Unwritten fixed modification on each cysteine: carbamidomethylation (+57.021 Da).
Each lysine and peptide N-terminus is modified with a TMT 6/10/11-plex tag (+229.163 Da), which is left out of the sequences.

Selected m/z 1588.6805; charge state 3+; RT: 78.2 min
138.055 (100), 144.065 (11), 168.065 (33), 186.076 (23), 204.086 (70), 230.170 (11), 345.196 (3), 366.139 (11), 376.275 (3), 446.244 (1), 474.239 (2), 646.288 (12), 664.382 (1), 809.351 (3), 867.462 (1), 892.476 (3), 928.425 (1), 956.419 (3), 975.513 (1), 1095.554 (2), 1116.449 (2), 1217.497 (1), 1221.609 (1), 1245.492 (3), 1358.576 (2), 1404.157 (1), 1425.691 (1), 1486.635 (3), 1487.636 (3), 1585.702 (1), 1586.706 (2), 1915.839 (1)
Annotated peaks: -
Plausible peptides: no peptide assigned
Neutral mass: 4763.020 Da

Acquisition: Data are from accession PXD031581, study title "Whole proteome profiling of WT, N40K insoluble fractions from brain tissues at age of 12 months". Sample from Mus musculus. Experimental condition: run type: fraction series; material: hippocampus; time: 12 months of age; extract: RIPA-insoluble fraction (8 M urea, 2% SDS); tmt mix: wild type and N40K transgenic; fraction: 30. Enzyme: trypsin. Instrument used: Q Exactive HF. Fragmentation used: HCD.